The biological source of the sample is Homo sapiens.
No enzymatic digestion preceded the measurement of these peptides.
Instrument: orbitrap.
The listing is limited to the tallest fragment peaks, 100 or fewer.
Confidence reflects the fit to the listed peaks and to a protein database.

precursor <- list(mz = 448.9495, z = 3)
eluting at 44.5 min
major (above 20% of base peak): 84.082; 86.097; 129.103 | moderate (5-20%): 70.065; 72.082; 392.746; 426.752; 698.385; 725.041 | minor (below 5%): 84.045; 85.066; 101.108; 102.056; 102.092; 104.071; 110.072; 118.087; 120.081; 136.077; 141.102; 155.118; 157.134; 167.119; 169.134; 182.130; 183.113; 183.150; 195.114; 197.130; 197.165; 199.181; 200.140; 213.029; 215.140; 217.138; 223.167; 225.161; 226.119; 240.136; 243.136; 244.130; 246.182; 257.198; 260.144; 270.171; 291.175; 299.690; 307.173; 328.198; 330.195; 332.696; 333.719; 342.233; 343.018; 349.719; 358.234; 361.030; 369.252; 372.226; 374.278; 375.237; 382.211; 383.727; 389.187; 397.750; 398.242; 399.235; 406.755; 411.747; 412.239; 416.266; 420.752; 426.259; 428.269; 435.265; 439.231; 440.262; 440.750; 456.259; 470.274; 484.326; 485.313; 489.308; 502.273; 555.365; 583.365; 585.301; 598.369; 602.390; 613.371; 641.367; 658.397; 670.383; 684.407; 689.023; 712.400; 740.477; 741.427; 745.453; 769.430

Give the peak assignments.
| m/z | ion |
|---|---|
| 72.082 | imm. V |
| 84.045 | imm. E-H2O |
| 84.082 | imm. K-NH3 |
| 86.097 | imm. L/I |
| 101.108 | a1 |
| 102.056 | imm. E |
| 118.087 | y1 |
| 225.161 | b2-NH3 |
| 246.182 | y2 |
| 307.173 | b5-NH3(2+) |
| 372.226 | b6(2+) |
| 374.278 | y3 |
| 489.308 | y4 |
| 602.390 | y5 |

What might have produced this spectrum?
  KLMKEILDKKV 99%

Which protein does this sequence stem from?
Heat shock protein HSP 90-beta (HSP90AB1, P08238), residues 565 to 575; it is shared, with other genes numbering 1.